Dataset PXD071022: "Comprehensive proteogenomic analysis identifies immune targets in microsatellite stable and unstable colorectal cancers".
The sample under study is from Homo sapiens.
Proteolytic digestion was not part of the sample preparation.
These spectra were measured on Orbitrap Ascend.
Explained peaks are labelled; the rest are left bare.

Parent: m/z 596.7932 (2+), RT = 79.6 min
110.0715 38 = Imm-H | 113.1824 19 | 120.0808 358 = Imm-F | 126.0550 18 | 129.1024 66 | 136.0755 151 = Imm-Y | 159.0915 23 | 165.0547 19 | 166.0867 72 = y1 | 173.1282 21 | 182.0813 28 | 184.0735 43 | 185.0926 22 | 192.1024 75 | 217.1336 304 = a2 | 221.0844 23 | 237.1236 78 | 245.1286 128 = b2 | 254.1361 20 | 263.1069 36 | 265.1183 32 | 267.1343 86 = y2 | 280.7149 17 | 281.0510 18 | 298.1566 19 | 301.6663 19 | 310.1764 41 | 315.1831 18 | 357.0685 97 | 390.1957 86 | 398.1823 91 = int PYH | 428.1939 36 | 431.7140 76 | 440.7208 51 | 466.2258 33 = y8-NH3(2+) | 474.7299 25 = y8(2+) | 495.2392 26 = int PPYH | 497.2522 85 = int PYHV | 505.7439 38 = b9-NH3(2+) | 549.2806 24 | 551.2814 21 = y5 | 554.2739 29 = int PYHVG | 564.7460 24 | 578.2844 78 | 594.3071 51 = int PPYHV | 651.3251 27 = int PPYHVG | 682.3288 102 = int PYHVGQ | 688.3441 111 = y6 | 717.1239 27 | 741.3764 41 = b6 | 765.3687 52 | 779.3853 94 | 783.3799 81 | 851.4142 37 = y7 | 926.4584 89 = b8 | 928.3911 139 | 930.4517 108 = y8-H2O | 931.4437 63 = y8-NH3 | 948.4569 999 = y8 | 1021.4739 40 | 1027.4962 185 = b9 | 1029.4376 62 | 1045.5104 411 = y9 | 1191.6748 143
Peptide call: FPPYHVGQTF
Confidence: firm, 99%
Calculated monoisotopic mass: 1191.5713 Da | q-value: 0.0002 | Source protein: Y-box-binding protein 3 (YBX3, P16989) | Location: 237-246 | Protein's organism: Homo sapiens